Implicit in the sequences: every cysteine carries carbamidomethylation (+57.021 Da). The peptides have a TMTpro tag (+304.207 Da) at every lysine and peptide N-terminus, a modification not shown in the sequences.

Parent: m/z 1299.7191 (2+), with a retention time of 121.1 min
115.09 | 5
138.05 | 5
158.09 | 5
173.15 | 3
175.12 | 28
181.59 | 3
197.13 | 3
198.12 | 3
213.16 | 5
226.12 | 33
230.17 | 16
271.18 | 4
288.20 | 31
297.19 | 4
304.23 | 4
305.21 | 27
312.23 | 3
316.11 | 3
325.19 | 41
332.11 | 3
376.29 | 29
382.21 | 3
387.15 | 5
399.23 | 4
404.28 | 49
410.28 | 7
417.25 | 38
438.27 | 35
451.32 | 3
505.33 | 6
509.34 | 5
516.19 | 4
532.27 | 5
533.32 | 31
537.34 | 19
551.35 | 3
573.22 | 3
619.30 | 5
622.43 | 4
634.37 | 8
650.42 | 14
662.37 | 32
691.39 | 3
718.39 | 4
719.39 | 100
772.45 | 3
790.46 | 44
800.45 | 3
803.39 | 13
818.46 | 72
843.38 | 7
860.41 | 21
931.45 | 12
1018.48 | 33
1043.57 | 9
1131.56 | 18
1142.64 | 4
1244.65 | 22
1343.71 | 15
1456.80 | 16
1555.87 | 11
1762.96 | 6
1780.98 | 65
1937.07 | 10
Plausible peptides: {"VEEGVPQVLVLISAGPSSDEIR": 0.99}
Modified residues: only the fixed ones; Monoisotopic mass: 2597.4237 Da; Share of listed intensity explained: 93%; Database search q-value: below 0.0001; Precursor neutral mass: 2597.424 Da; Stretches of unproven order: P6-Q7, P16-S17
Fragment annotation:
175.12  y1 +R
288.20  y2 +I
417.25  y3 +E
532.27  y4 +D
619.30  y5 +S
803.39  y7 +PS
860.41  y8 +G
931.45  y9 +A
1018.48  y10 +S
1131.56  y11 +I
1244.65  y12 +L
1343.71  y13 +V
1456.80  y14 +L
1555.87  y15 +V
1780.98  y17 +PQ
1937.07  y19 +GV
404.28  b1 +V
533.32  b2 +E
662.37  b3 +E
719.39  b4 +G
818.46  b5 +V
1043.57  b7 +PQ
1142.64  b8 +V
158.09  y1-NH3
271.18  y2-NH3
399.23  y3-H2O
843.38  y8-NH3
1762.96  y17-H2O
800.45  b5-H2O
376.29  a1
505.33  a2
634.37  a3
691.39  a4
790.46  a5
197.13  VP internal
198.12  PQ-CO internal
213.16  VL internal
226.12  PQ internal
312.23  VLV internal
316.11  EEG internal
325.19  VPQ internal
332.11  SDE internal
382.21  GVPQ internal
387.15  PSSD internal
438.27  PQVL internal
516.19  PSSDE internal
537.34  PQVLV internal
650.42  PQVLVL internal
305.21  tag ion

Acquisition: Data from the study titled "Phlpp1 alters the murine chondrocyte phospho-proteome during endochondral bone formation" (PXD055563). The sample was taken from Mus musculus. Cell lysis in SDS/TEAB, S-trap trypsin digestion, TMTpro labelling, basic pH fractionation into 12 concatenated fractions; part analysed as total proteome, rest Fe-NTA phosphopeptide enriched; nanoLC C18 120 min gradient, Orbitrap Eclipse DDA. Sample conditions: material: chondrocytes; extract: total protein (unenriched); fraction: 05. Proteolysis: trypsin.